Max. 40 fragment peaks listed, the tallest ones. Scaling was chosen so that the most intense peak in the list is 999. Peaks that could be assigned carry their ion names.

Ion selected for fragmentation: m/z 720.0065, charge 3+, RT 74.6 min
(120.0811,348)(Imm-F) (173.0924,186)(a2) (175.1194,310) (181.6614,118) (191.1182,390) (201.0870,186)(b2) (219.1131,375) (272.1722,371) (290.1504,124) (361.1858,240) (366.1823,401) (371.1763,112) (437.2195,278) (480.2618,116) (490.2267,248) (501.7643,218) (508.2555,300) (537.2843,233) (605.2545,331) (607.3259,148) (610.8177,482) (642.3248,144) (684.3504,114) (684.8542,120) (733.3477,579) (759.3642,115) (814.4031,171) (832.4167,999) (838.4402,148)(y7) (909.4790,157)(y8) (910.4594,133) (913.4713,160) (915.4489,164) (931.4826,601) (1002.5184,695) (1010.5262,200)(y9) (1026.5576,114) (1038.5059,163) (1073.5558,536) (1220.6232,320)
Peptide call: AEELSESTDWTATSAEFRK (low, 60%)
Measured neutral mass: 2156.998 Da
Looks chimeric with: AFFAAVVKDEADR/2 at m/z 719.87, with 175.1194 [y1] | 219.1131 [b2] | 361.1858 [y3] | 366.1823 [b3] | 437.2195 [b4] | 490.2267 [y4] | 508.2555 [b5] | 605.2545 [y5] | 607.3259 [b6] | 733.3477 [y6] | 832.4167 [y7] | 931.4826 [y8] | 1002.5184 [y9] | 1073.5558 [y10] | 1220.6232 [y11]

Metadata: The biological material was derived from Mycobacterium tuberculosis H37Rv. Protease used: trypsin. MS used: Orbitrap Eclipse.